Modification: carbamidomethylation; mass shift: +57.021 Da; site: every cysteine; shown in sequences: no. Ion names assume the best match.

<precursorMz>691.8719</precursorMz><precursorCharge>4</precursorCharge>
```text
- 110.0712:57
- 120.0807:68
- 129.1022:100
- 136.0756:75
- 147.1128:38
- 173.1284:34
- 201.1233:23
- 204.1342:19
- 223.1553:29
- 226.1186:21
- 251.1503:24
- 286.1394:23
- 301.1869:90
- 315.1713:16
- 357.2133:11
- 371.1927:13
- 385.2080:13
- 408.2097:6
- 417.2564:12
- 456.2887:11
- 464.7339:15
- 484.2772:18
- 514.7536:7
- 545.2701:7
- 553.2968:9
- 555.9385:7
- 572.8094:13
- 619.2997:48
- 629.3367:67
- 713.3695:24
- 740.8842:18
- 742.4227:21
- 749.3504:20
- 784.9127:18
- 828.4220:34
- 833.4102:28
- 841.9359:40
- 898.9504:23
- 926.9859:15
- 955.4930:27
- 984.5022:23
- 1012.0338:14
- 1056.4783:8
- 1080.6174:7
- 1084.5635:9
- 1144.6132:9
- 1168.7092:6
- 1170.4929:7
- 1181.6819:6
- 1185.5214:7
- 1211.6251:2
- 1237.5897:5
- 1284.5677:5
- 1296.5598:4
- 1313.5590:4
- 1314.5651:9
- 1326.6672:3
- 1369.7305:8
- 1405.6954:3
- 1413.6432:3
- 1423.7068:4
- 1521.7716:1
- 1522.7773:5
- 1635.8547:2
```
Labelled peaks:
147.1128  y1 +K
1080.6174  y9
1369.7305  y12 +GMT
784.9127  y14 2+ +AQ
841.9359  y15 2+ +N
926.9859  y17 2+ +GI
984.5022  y18 2+ +D
1084.5635  y20 2+ +SI
286.1394  b3 +IGD
385.2080  b4 +V
484.2772  b5 +V
129.1022  y1-H2O
740.8842  y13-NH3 2+
357.2133  a4
371.1927  internal GDVV
110.0712  immonium H
Plausible peptides:
#1 IGDVVLSIDGINAQGMTHLEAQNKIK 0.90
Modifications: none; Formula: C119H202N34O39S; Calculated mass: 2763.4589 Da; Precursor error: -0.2 ppm; Bond coverage: 11 of 25; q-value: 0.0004; From protein: PDZ and LIM domain protein 5 (PDLIM5, Q96HC4); Residues: 46-71; Stretches of unproven order: I1-D3, S7-I8, G10-I11, A13-Q14, G15-T17, H18-I25

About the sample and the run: Species: Homo sapiens. TurboID streptavidin pull-down gel bands; reduction, alkylation, in-gel trypsin digestion. Cleaved with trypsin. The experiment used HCD for fragmentation.